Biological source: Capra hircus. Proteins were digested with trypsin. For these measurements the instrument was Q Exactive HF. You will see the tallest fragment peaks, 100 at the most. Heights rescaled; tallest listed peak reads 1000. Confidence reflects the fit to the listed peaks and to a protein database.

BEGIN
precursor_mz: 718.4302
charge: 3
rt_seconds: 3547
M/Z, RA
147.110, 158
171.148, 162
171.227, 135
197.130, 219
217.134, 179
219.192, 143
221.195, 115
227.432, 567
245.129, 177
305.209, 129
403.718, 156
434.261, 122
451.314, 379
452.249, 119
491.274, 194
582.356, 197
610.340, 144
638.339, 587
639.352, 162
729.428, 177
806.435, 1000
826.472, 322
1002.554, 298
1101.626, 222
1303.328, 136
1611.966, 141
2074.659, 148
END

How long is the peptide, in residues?
A total of 14 residues.

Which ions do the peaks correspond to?
y1: 451.314
y2: 582.356
y3: 729.428
y4: 826.472
b1: 434.261
b2: 491.274
b3: 638.339
b5: 806.435
b7: 1002.554
b8: 1101.626
a3: 610.340
internal PV: 197.130
internal FP-CO: 217.134
internal FP: 245.129
tag ion: 305.209

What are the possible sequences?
{"[+304.2054]-EGFPAPVVILPFMK[+304.2054]": "high"}

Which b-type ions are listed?
b1, b2, b3, b5, b7 and b8.

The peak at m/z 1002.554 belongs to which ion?
m/z 1002.554 represents b7, namely the first 7 residues (EGFPAPV), charge 1+.